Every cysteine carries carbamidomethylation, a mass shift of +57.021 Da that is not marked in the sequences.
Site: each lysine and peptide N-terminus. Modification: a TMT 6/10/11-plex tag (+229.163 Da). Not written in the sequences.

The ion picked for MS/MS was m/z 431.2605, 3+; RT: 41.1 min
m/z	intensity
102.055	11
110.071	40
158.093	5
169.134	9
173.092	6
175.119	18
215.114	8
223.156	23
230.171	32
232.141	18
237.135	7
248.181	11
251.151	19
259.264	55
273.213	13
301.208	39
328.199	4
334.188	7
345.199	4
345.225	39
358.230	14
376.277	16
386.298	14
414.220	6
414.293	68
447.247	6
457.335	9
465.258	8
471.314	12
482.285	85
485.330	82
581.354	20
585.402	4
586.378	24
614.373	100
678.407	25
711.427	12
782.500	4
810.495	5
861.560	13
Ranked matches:
- AIAEPVHIGR | very strong, 99%
Modifications: only the fixed ones | Theoretical neutral mass: 1290.7611 Da | Mass error: -1.1 ppm | Share of listed intensity explained: 83% | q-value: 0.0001 | Protein: Putative esterase ComA2 (yuxO, P14205) | Species: Bacillus subtilis | Precursor neutral mass: 1290.760 Da | Order taken from the database: none
Annotated peaks:
  102.055 E immonium
  110.071 H immonium
  158.093 y1-NH3
  175.119 y1
  215.114 y2-NH3
  223.156 int. HI-CO
  230.171 intact tag
  232.141 y2
  237.135 int. VH
  251.151 int. HI
  273.213 a1
  301.208 b1
  328.199 y3-NH3
  334.188 int. PVH
  345.225 y3
  386.298 a2
  414.293 b2
  457.335 a3
  465.258 y4-NH3
  482.285 y4
  485.330 b3
  581.354 y5
  586.378 a4
  614.373 b4
  678.407 y6
  711.427 b5
  782.500 a6
  810.495 b6

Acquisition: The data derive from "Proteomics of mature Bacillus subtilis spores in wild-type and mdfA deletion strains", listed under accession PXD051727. Source species: Bacillus subtilis PY79. Conditions of this sample: strain: PY79; material: mature spores; extract: high pH reversed-phase peptide fraction; fraction: 3. The sample was digested using trypsin. Spectra from Orbitrap Fusion.